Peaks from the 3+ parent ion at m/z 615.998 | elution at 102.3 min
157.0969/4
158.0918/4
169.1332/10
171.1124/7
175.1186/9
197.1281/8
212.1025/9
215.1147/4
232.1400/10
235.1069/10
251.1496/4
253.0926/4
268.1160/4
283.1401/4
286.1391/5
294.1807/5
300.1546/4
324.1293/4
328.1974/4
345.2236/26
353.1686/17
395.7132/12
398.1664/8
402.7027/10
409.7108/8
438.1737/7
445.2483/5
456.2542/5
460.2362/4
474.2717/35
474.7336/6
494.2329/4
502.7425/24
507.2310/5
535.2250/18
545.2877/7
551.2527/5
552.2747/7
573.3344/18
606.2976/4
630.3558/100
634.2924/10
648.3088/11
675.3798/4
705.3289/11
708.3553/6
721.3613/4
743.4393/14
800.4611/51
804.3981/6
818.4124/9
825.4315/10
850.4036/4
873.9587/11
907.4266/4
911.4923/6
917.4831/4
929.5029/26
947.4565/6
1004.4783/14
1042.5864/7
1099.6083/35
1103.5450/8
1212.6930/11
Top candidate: VPNADHLGLEGLGVELGR
Confidence: 0.99
Competing matches: n/a
Calculated monoisotopic mass: 1844.9745 Da
Intensity explained: 71%
Cleavages seen: 14 of 17
Protein: Glutathione reductase (gor, Q5LTT4)
Position in protein: 264-281
Residues the ladder does not order: N3-D5, V14-E15
Assigned peaks:
| m/z | ion |
|---|---|
| 157.10 | GV internal |
| 158.09 | y1-NH3 |
| 169.13 | a2 |
| 171.11 | LG internal |
| 175.12 | y1 |
| 197.13 | b2 |
| 212.10 | PN internal |
| 215.11 | y2-NH3 |
| 232.14 | y2 |
| 251.15 | HL internal |
| 253.09 | DH internal |
| 283.14 | PNA internal |
| 286.14 | GVE internal |
| 300.15 | GLE internal |
| 324.13 | ADH internal |
| 328.20 | y3-NH3 |
| 345.22 | y3 |
| 398.17 | PNAD internal |
| 402.70 | b8++ |
| 438.17 | NADH internal |
| 456.25 | y4-H2O |
| 535.23 | PNADH internal |
| 552.27 | b11++ |
| 573.33 | y5 |
| 606.30 | a6 |
| 630.36 | y6 |
| 634.29 | b6 |
| 648.31 | PNADHL internal |
| 675.38 | y13++ |
| 743.44 | y7 |
| 800.46 | y8 |
| 804.40 | b8 |
| 825.43 | y16++ |
| 873.96 | y17++ |
| 911.49 | y9-H2O |
| 917.48 | b9 |
| 929.50 | y9 |
| 1042.59 | y10 |
| 1099.61 | y11 |
| 1103.55 | b11 |
| 1212.69 | y12 |

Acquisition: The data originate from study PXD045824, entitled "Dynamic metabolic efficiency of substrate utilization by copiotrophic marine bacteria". Species in the dataset: Alteromonas macleodii and Ruegeria pomeroyi DSS-3. Experimental condition: strain: DSS-3; material: cells; medium: acetate. Proteolysis: trypsin. MS instrument: Orbitrap Fusion.